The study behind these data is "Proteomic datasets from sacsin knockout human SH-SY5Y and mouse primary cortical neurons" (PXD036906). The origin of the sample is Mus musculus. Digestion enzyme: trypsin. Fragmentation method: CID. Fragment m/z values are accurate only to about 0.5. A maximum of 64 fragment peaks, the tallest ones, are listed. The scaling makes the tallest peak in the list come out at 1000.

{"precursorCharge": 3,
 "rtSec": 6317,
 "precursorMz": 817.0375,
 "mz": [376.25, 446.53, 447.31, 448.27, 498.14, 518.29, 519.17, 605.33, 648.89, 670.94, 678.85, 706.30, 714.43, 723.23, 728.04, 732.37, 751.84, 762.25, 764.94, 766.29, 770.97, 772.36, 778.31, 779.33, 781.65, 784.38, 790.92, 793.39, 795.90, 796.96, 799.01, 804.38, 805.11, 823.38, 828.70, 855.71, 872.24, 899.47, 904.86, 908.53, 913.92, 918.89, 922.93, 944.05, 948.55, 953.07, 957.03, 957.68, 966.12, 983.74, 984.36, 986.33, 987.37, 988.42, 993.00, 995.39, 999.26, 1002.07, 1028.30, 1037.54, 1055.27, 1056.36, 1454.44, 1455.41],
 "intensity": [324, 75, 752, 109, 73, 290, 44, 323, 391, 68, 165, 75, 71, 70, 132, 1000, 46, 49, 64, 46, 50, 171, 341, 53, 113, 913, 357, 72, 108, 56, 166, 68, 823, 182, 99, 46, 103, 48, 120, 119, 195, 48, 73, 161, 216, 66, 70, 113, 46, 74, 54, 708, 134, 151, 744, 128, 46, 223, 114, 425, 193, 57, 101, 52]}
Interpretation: [TMT6plex]-ESS[Phospho]PLYS[Phospho]PGFSDSTSAAK[TMT6plex]
Posterior probability: 0.50
Other possibilities: [TMT6plex]-ES[Phospho]SPLYS[Phospho]PGFSDSTSAAK[TMT6plex] (0.40); [TMT6plex]-ES[Phospho]S[Phospho]PLYSPGFSDSTSAAK[TMT6plex] (0.05)
The peaks do not settle the modification site.
Assignments for the leading candidate: {"y1": 376.25, "y2": 447.31, "y3": 518.29, "y4": 605.33, "y5": 706.30, "y6": 793.39, "y7": 908.53, "y8": 995.39, "y8++": 498.14, "y11++": 648.89, "y12++": 732.37, "y15++": 918.89, "b5": 823.38, "b6": 986.33, "b10": 1454.44, "b10++": 728.04, "b12++": 828.70, "b13++": 872.24, "b14++": 922.93, "b16++": 1002.07, "b17++": 1037.54, "y13-H3PO4++": 764.94, "b10-H3PO4++": 678.85, "b11-H2O++": 762.25, "b14-H2O++": 913.92, "b16-H3PO4++": 953.07, "b16-H2O++": 993.00, "b17-H3PO4++": 988.42, "b17-H2O++": 1028.30, "prec-H3PO4+++": 784.38, "y2 isotope": 448.27, "y3 isotope": 519.17, "b6 isotope": 987.37, "b10 isotope": 1455.41}